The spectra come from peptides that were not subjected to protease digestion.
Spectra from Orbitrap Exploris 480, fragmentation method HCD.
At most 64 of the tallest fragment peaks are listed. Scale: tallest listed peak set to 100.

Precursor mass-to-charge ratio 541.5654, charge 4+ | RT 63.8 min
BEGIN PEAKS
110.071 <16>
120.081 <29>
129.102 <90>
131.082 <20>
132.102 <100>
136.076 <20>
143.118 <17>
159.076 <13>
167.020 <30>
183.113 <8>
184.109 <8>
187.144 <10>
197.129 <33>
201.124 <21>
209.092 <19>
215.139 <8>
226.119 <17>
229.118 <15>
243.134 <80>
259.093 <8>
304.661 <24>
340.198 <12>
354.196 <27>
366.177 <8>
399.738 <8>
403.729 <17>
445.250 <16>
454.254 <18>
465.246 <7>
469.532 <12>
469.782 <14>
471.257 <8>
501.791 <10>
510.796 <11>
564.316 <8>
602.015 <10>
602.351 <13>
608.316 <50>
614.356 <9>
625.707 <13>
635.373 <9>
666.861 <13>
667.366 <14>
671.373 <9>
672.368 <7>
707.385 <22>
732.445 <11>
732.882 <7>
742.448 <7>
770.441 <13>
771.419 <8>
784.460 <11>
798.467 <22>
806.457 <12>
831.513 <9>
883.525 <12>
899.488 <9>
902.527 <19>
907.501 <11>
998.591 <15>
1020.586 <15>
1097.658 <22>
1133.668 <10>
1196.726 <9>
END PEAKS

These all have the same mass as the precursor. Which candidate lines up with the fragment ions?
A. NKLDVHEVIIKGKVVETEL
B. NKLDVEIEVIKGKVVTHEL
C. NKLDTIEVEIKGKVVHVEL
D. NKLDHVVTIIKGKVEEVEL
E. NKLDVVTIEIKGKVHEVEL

D
Match counts for b and y ions: 5 for A, 3 for B, 5 for C, 15 for D and 6 for E.

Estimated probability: 98%
Fragment assignments: y1 = 132.102 | y2-H2O = 243.134 | b5 = 608.316 | int(TI-H2O) = 197.129 | b6^2+ = 354.196 | b5^2+ = 304.661 | b6 = 707.385 | int(VT) = 201.124 | b16^2+ = 902.527 | b8^2+ = 454.254 | b7^2+ = 403.729 | b2-NH3 = 226.119 | H immonium = 110.071 | b8-H2O^2+ = 445.250 | int(LD) = 229.118 | b9 = 1020.586 | b16^3+ 13C = 602.351 | b7 = 806.457 | b9^2+ = 510.796 | b8 = 907.501 | b10 = 1133.668 | b9-H2O^2+ = 501.791 | b16^3+ = 602.015 | int(TI-CO) = 187.144 | int(VT-H2O) = 183.113 | int(LDH) = 366.177 | int(EE) = 259.093 | b4 = 471.257 | int(TI) = 215.139 | int(LDHV) = 465.246